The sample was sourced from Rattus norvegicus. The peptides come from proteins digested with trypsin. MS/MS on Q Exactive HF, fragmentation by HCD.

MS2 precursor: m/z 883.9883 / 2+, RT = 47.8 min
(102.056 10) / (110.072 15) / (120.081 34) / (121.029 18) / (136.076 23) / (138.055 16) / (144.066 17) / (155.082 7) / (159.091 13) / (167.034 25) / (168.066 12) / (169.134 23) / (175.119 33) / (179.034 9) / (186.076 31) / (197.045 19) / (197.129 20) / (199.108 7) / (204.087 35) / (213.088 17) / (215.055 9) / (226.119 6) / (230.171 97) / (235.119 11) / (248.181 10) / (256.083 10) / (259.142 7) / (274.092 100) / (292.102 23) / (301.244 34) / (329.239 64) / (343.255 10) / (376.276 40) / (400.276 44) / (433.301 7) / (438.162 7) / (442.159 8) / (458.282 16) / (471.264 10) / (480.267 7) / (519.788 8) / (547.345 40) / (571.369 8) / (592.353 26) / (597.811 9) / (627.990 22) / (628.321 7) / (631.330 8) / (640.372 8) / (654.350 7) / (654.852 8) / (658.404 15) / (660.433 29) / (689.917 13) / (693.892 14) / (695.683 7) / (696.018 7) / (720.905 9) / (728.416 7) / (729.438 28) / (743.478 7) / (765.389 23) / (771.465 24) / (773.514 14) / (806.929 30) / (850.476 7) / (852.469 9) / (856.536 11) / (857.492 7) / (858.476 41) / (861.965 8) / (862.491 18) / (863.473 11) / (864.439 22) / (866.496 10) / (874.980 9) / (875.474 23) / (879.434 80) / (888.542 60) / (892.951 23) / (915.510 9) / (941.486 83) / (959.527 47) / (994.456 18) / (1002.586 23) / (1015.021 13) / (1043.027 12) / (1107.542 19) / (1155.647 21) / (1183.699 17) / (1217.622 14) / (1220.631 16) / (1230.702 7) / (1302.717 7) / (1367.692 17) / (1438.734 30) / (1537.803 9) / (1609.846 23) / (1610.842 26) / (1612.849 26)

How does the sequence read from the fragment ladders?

Precursor at m/z 883.9883 and 2+, hence neutral mass 1765.962 Da.

Start at 19.018 (water plus a proton) and follow the y series from the C-terminus:
y1 175.119: +156.101 = R
y 765.389: +590.270 = a gap, left open
y 879.434: +114.045 = N
y 994.456: +115.022 = D
y 1107.542: +113.086 = L/I
y 1220.631: +113.089 = L/I
y 1367.692: +147.061 = F
y 1438.734: +71.042 = A
End of the y ladder to MH+: 328.24 = V with the terminal +229.16

Stepping through the b ions from the N-terminus, beginning from a proton (1.007):
b1 329.239: +328.232 = V with the terminal +229.16
b2 400.276: +71.037 = A
b3 547.345: +147.069 = F
b4 660.433: +113.088 = L/I
b5 773.514: +113.081 = L/I
b6 888.542: +115.028 = D
b7 1002.586: +114.044 = N

Putting the steps together: (tmt)-VAFLLDN[gap 590.270]R. This is not a full sequence. L stands for leucine or isoleucine, which have the same mass.

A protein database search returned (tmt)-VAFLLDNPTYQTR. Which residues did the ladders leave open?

Gap 590.270 -> PTYQT (590.270)
The whole peptide comes to 1765.957 Da, against 1765.962 measured.

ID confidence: 99%
Peak assignments:
120.081 → immonium F
136.076 → immonium Y
175.119 → y1
230.171 → tag ion
259.142 → y2-NH3
301.244 → a1
329.239 → b1
400.276 → b2
547.345 → b3
660.433 → b4
765.389 → y6
773.514 → b5
874.980 → parent-H2O^2+
875.474 → parent-NH3^2+
879.434 → y7
888.542 → b6
994.456 → y8
1002.586 → b7
1107.542 → y9
1220.631 → y10
1367.692 → y11
1438.734 → y12